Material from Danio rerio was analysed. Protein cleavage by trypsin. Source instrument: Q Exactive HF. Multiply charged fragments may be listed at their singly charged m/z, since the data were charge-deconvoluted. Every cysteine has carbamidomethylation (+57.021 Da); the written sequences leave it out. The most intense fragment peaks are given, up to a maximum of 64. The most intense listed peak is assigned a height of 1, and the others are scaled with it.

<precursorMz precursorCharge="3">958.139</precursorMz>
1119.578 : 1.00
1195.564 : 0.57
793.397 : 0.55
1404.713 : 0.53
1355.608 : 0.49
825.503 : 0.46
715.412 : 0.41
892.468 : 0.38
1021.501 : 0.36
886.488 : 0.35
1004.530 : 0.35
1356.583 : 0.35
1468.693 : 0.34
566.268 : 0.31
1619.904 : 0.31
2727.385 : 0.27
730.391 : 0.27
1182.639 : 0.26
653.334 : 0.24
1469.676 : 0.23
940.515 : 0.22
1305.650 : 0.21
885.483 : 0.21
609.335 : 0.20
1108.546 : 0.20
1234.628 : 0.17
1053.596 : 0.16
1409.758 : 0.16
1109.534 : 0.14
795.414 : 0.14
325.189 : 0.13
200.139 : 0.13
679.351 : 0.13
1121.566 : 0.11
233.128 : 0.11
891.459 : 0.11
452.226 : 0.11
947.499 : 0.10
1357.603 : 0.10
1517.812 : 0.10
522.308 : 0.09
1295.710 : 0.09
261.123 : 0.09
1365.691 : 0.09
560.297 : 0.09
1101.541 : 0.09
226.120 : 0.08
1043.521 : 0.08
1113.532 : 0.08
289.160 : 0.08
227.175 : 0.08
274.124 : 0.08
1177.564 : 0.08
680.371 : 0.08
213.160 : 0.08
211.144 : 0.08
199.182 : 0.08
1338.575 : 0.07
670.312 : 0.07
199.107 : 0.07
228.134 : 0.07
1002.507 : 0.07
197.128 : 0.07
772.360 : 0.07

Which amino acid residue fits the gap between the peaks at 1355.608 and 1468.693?
Peak-to-peak difference 113.085; matches leucine or isoleucine (L/I), residue mass 113.084.

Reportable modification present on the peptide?
No reportable modification.

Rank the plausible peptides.
1) SALHISPNALDWVICSSEVNLNYNR [0.99]

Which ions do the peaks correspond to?
NL-CO internal = 200.139, VI internal = 213.160, NL internal = 228.134, IC internal = 274.124, y2 = 289.160, y3 = 452.226, b5 = 522.308, b11^2 = 560.297, y4 = 566.268, b6 = 609.335, b12^2 = 653.334, y5 = 679.351, y6 = 793.397, b9 = 891.459, y7 = 892.468, y8 = 1021.501, y9 = 1108.546, b11 = 1119.578, y10-H2O = 1177.564, y10 = 1195.564, b12 = 1305.650, y11-NH3 = 1338.575, y11 = 1355.608, b13 = 1404.713, y12 = 1468.693, b14 = 1517.812

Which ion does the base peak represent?
m/z: 1119.578 | Ion: b11 | Description: the first 11 residues (SALHISPNALD), charge 1+

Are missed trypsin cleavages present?
Zero missed sites.